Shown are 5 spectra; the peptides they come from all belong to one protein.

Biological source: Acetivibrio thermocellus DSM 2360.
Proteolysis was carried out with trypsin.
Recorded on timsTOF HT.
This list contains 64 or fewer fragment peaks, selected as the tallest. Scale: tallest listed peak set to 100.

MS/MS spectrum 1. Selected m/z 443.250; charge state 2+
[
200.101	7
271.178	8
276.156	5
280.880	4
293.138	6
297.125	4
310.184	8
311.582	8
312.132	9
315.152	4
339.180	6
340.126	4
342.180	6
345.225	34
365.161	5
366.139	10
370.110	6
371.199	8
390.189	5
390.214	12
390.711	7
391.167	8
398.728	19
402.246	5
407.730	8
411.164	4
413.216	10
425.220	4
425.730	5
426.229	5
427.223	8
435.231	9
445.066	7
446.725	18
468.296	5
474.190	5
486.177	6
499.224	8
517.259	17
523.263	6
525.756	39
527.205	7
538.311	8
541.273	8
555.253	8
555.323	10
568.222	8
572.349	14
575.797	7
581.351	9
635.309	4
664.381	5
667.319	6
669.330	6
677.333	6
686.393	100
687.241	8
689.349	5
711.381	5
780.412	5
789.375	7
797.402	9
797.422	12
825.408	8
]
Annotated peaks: y3 +AVR (345.225), y5 +NI (572.349), y6 +N (686.393), y7++ +Q (407.730), b2 +AQ (200.101), b5 +NNI (541.273), b7 +AV (711.381), y5-NH3 (555.323), y7-NH3 (797.422), b3-NH3 (297.125), b4-NH3 (411.164), b5-H2O (523.263), int. NNI (342.180), int. NNIA (413.216)
Leading candidate: AQNNIAVR (prob. 0.98)

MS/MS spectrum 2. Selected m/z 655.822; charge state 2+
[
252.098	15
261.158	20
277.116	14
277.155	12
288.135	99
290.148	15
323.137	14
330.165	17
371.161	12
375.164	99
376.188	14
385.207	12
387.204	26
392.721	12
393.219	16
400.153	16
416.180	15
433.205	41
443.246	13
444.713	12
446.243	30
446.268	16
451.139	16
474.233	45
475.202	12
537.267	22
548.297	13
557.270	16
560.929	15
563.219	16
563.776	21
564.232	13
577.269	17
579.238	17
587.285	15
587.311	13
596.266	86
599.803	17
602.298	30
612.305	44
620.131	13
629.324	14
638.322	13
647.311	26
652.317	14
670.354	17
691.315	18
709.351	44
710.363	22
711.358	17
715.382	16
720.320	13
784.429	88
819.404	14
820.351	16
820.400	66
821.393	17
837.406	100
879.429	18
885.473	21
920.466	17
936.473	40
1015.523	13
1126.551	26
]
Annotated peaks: y2 +NK (261.158), y3 +D (376.188), y4 +G (433.205), y5 +Y (596.266), y6 +I (709.351), y7 +Q (837.406), y8 +V (936.473), y9 +W(kyn) (1126.551), y9++ (563.776), y10++ +P (612.305), b3 +SPW(kyn) (375.164), b4 +V (474.233), b5 +Q (602.298), b6 +I (715.382), y4-NH3 (416.180), y5-NH3 (579.238), y7-H2O (819.404), precursor-NH3++ (647.311), int. IY (277.155), int. PW(kyn) (288.135), int. W(kyn)V (290.148), int. PW(kyn)V (387.204)
Leading candidate: SPW(kyn)VQIYGDNK (prob. 0.90)

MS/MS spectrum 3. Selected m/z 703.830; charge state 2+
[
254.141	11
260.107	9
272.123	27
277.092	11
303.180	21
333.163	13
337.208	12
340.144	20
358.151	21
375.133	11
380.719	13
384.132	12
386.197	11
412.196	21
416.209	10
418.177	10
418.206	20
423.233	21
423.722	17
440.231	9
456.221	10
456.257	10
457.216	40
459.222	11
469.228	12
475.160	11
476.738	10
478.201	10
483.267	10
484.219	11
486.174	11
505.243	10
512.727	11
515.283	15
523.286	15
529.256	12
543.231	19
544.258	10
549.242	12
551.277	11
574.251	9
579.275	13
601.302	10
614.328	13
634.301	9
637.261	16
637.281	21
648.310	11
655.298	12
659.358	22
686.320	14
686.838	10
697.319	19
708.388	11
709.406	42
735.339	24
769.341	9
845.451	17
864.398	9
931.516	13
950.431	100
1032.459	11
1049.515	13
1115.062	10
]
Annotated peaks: y2 +QR (303.180), y3 +D (418.206), y4 +M (549.242), y5 +V (648.310), y6 +S (735.339), y8 +SQ (950.431), y9 +V (1049.515), b3 +GNW (358.151), b4 +V (457.216), b5 +S (544.258), y9-NH3 (1032.459), b3-H2O (340.144), int. MDQ (375.133)
Leading candidate: GNWVSQSVMDQR (prob. 0.99)

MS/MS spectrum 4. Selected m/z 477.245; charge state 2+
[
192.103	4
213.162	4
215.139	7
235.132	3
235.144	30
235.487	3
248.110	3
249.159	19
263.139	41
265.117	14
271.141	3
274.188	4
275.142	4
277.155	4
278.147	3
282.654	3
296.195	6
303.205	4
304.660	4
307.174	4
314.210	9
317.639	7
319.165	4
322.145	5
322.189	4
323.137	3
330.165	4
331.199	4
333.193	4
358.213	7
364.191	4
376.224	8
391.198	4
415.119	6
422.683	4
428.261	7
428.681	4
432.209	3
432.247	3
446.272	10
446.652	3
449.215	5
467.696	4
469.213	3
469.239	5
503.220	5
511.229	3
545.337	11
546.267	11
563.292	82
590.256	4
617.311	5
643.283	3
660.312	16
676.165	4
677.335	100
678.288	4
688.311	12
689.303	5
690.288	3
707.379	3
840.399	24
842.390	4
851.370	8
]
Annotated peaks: y4 (563.292), y5 +N (677.335), y6 +Y (840.399), b2 +LY (277.155), b3 +N (391.198), y3-NH3 (449.215), y4-NH3 (546.267), y5-NH3 (660.312), a2 (249.159)
Leading candidate: LYNPQYR (prob. 0.85); or another sequence or form (prob. 0.15)

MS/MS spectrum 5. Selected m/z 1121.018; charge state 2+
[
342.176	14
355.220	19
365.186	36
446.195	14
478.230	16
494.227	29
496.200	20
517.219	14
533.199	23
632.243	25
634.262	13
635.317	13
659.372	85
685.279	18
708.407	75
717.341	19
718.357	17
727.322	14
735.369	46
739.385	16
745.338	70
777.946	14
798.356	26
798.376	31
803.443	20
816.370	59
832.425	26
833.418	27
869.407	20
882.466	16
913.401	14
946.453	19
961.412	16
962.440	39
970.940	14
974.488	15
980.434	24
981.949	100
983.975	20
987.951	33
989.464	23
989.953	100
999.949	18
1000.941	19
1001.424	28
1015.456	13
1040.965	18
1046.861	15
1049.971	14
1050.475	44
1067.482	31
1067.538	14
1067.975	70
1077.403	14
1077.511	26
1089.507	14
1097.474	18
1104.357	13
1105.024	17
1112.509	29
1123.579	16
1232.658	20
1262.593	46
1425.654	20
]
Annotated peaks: y3 +AM(ox)K (365.186), y4 +E (494.227), y6 +QI (735.369), y7 +P (832.425), y8 +N (946.453), y9 +M (1077.511), y11 +AN (1262.593), y12 +Y (1425.654), y17++ (970.940), y19++ +TG (1049.971), b6 (517.219), b7 +D (632.243), b8 +I (745.338), b9 +A (816.370), b11 +YA (1050.475), y6-NH3 (718.357), y8-CH4SO (882.466), y17-NH3++ (962.440), y19-H2O++ (1040.965), b8-H2O (727.322), b9-H2O (798.356), b10-H2O (961.412), a8 (717.341), precursor-NH3++ (1112.509)
Leading candidate: AATGSEDIAYANMNPQIEAM(ox)K (prob. 0.99)

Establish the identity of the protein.
Beta-xylanase (Cthe_0912, A3DDW7).

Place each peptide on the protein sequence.
AQNNIAVR (267-274), GNWVSQSVMDQR (297-308), SPWVQIYGDNK (362-372), LYNPQYR (677-683), AATGSEDIAYANMNPQIEAMK (1012-1032).

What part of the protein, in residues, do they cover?
The coverage comes to 59 of 1077 residues, or 5%.